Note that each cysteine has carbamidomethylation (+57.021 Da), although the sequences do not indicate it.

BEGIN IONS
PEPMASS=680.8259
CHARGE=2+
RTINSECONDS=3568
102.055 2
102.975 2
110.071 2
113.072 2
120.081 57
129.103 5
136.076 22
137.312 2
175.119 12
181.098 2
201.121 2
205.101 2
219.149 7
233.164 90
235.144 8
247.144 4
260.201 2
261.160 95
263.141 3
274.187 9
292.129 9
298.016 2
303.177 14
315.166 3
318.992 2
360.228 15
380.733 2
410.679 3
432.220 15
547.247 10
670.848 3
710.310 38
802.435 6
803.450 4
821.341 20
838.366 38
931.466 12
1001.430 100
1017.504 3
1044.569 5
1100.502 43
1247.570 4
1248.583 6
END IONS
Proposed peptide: LFVYQYDEQR
P(correct): 90%
Modified residues: none
Error: -6.4 ppm
Explained intensity: 88%
Bonds covered: 9 of 9
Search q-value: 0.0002
Source protein: AT05261p (CG31652, Q58CJ1)
Residues: 394-403
Species: Drosophila melanogaster
Order not shown by the fragments: none
Matched peaks: imm E 102.055; imm F 120.081; imm Y 136.076; y1 175.119; int. FV-28 219.149; a2 233.164; int. VY-28 235.144; int. FV 247.144; b2 261.160; int. VY 263.141; int. YQ 292.129; y2 303.177; b3 360.228; y6-18^2+ 410.679; y3 432.220; y4 547.247; y5 710.310; y6-17 821.341; y6 838.366; y7 1001.430; y8 1100.502; y9 1247.570

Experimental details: Organism(s): Drosophila melanogaster. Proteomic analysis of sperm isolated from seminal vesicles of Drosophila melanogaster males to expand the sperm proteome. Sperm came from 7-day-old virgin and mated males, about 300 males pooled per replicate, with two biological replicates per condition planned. Recorded for this sample: strain: w1118; material: sperm from seminal vesicles; time: 7 days old; medium: cornmeal medium. Protease used: trypsin. Spectra from Q Exactive.